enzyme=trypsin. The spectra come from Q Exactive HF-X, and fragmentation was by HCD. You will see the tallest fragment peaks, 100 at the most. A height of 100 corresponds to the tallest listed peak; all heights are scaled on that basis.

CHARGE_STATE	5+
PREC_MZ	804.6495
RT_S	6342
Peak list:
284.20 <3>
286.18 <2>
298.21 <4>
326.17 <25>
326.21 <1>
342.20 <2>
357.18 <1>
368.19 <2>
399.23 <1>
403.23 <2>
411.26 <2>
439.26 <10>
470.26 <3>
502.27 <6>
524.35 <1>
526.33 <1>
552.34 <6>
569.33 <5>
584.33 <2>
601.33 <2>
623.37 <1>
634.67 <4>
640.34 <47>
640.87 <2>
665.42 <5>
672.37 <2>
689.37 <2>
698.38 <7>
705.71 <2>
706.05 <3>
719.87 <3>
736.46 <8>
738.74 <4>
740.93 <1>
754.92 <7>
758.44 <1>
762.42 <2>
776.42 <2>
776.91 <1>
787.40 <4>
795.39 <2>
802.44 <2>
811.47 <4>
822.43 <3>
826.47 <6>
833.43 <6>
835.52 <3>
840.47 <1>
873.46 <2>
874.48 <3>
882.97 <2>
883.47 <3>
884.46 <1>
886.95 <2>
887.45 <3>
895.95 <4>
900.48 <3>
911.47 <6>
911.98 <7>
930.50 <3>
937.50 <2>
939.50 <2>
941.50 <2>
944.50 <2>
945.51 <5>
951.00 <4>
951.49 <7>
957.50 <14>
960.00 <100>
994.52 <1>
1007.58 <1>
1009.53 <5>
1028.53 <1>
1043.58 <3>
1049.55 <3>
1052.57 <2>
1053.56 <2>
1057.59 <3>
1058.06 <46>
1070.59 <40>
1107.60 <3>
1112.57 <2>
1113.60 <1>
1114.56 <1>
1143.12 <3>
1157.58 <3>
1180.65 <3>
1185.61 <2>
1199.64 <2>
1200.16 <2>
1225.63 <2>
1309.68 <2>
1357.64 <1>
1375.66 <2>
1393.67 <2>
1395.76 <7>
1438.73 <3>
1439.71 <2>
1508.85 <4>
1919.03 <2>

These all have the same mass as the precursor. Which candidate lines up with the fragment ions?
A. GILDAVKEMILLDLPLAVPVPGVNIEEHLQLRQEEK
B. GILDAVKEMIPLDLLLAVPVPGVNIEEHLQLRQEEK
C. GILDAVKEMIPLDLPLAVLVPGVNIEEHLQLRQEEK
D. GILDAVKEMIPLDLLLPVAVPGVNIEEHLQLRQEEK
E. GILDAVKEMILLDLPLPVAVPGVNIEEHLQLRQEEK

Choice B, GILDAVKEMIPLDLLLAVPVPGVNIEEHLQLRQEEK. Matched b and y fragment ions: 31 for A, 37 for B, 29 for C, 33 for D and 27 for E.

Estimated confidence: very strong, 99%
Interpreted peaks: 960.00 [y(16)++], 640.34 [y(16)+++], 1058.06 [y(18)++], 1070.59 [b(10)], 326.17 [internal PLD], 957.50 [b(9)], 439.26 [internal IPLD], 1395.76 [b(13)], 698.38 [b(13)++], 754.92 [b(14)++], 951.49 [y(16)-NH3++], 502.27 [internal KEMI], 552.34 [internal PLDLL], 911.47 [y(15)++], 833.43 [y(13)++], 826.47 [b(8)], 1009.53 [y(17)++], 569.33 [b(6)], 665.42 [internal PLDLLL], 811.47 [b(15)++], 738.74 [y(19)+++], 951.00 [y(16)-H2O++], 1508.85 [b(14)], 298.21 [internal LLA], 1107.60 [y(19)++], 719.87 [y(11)++], 930.50 [y(7)], 1049.55 [y(18)-NH3++], 470.26 [b(5)], 284.20 [b(3)], 1043.58 [y(8)], 1438.73 [y(11)], 1143.12 [y(20)++], 883.47 [y(14)++ iso1], 1180.65 [y(9)], 706.05 [y(18)+++ iso1], 1052.57 [b(10)-H2O], 776.42 [y(12)++], 1199.64 [y(21)++], 342.20 [internal ILD], 689.37 [y(5)], 762.42 [y(20)+++], 1309.68 [y(10)], 705.71 [y(18)+++], 368.19 [internal PGVN], 1919.03 [y(16)], 584.33 [b(11)++], 802.44 [y(6)], 1053.56 [b(10)-NH3], 939.50 [b(9)-H2O], 640.87 [b(12)++], 882.97 [y(14)++], 357.18 [internal NIE], 399.23 [b(4)]